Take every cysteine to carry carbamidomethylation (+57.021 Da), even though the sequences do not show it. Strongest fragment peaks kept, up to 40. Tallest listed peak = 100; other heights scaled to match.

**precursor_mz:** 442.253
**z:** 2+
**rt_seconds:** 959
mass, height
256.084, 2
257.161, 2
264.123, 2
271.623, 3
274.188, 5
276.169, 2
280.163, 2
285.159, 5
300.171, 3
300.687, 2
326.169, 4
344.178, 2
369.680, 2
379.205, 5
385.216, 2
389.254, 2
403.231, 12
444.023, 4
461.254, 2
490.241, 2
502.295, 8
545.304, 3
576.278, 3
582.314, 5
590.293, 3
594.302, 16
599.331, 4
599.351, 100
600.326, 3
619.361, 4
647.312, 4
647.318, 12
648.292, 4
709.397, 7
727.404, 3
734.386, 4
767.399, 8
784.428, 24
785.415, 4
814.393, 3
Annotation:
274.188,y2 +VR
403.231,y3 +E
502.295,y4 +V
599.351,y5 +P
727.404,y6 +Q
784.428,y7 +G
285.159,b3 +VGQ
709.397,b7
385.216,y3-18
582.314,y5-17
767.399,y7-17
257.161,a3
326.169,internal PVE
First choice: VGQPVEVR, confident
Elemental formula: C38H66N12O12
Share of listed intensity explained: 65%
Bond coverage: 7 of 7
Protein: Cobalt-zinc-cadmium resistance protein czcB (CCNA_02472, A0A0H3CAR0)
Observed mass: 882.491 Da

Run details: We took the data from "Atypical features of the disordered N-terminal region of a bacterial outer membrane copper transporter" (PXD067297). The sample material stems from Caulobacter vibrioides NA1000. Sample details: strain: NA1000; medium: PYE. enzyme=trypsin. Acquisition was done on timsTOF Pro.